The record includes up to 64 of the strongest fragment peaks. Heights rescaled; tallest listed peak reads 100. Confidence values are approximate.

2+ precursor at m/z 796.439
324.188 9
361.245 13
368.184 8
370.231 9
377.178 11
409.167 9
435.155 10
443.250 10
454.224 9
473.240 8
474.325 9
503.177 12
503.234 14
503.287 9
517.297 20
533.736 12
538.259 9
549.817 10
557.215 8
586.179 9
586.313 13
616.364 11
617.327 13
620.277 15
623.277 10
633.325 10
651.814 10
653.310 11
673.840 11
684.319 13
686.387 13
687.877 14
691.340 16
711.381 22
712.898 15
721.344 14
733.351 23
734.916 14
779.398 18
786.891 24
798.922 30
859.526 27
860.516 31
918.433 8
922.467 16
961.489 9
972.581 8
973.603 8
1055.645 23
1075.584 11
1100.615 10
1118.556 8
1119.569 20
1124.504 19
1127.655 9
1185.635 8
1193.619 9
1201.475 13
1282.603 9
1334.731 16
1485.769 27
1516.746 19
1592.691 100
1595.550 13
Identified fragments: 361.245 = y3; 473.240 = b5; 474.325 = y4; 620.277 = b6; 711.381 = y12++; 733.351 = b7; 859.526 = y7; 918.433 = b9; 1055.645 = y9-CH4SO; 1118.556 = b10; 1334.731 = y11
ID: AVSSQM[Oxidation]IGQK[Lactyl]LITK
How sure: 75%
Other contenders: none of these (25%)
Observed mass: 1590.863 Da

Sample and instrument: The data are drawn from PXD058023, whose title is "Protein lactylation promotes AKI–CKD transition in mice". Sample species: Mus musculus. Recorded for this sample: material: kidney. Peptides were generated by digestion with trypsin. Measured on timsTOF Pro. Peaks come from MaxQuant's processed lists, in which most multiply charged fragments are given as 1+.